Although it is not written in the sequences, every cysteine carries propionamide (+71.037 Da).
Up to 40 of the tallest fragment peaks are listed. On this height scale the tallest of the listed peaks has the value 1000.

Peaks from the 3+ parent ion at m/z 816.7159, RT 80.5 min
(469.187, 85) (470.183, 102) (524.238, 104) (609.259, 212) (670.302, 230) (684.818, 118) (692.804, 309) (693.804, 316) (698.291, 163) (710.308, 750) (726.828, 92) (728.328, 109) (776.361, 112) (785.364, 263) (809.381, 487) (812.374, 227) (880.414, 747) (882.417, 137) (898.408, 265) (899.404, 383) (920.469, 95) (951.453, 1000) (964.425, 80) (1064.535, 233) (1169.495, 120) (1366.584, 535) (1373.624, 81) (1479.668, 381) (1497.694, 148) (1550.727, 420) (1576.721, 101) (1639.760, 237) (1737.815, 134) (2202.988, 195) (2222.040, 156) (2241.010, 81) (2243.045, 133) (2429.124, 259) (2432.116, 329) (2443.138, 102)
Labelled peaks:
ion	m/z
y5	609.259
y6	710.308
y7	809.381
y8	880.414
y9	951.453
y10	1064.535
y14	1550.727
b5	524.238
b6	698.291
b8	898.408
b10	1169.495
b12++	692.804
b13	1497.694
b15	1639.760
b12-H2O	1366.584
b13-H2O	1479.668
b14-NH3++	776.361
ID: HGESICLSPCNTLAAVTDDFGR (0.90)
Formula: C102H162N30O36S2
Monoisotopic mass: 2447.1209 Da
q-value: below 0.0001
Organism: Homo sapiens
Neutral mass: 2447.126 Da

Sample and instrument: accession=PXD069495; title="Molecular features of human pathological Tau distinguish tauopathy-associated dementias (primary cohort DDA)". The analysed material came from Homo sapiens. The sample: material: cerebral cortex; clinical group: chronic traumatic encephalopathy; extract: sarkosyl-insoluble fraction. The digesting enzyme was trypsin. The experiment used timsTOF Pro as its mass spectrometer.